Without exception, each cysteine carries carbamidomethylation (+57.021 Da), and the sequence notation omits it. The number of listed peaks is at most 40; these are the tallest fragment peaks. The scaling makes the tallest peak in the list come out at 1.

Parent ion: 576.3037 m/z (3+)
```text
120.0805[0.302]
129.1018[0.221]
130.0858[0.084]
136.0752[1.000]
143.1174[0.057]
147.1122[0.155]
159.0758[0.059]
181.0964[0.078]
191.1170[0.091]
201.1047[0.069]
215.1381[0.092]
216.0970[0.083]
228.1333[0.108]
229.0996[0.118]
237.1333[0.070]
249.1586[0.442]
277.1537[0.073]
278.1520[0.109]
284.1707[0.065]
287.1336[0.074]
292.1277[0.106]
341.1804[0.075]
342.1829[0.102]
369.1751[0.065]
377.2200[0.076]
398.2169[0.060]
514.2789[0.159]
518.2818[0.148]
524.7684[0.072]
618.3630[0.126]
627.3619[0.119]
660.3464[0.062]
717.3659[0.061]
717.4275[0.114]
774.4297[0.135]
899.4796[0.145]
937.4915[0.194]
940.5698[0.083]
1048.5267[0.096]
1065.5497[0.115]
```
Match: LYQSAVQYFLHVMK, high, 99%
Elemental formula: C82H123N19O20S
Calculated mass: 1725.8912 Da
Share of listed intensity explained: 73%
Bond coverage: 9 of 13
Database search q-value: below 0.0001
Precursor neutral mass: 1725.889 Da
Identified fragments:
m/z 120.0805: imm(F)
m/z 129.1018: y1-H2O+
m/z 130.0858: y1-NH3+
m/z 136.0752: imm(Y)
m/z 147.1122: y1+
m/z 159.0758: SA internal
m/z 216.0970: QS internal
m/z 228.1333: VQ internal
m/z 237.1333: HV internal
m/z 249.1586: a2+
m/z 277.1537: b2+
m/z 278.1520: y2+
m/z 287.1336: QSA internal
m/z 292.1277: YQ internal
m/z 377.2200: y3+
m/z 398.2169: FLH internal
m/z 514.2789: y4+
m/z 524.7684: y8-NH3++
m/z 627.3619: y5+
m/z 717.3659: y12-NH3++
m/z 774.4297: y6+
m/z 937.4915: y7+
m/z 1048.5267: y8-NH3+
m/z 1065.5497: y8+

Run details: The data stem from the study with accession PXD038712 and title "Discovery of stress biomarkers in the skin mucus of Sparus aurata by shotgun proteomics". In terms of species, the sample is from Sparus aurata. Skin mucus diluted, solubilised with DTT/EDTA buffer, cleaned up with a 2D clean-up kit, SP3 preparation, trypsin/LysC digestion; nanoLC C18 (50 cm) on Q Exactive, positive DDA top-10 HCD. The sample: material: skin mucus; treatment: hypoxia. The enzyme used for digestion was trypsin. Instrument used: Q Exactive.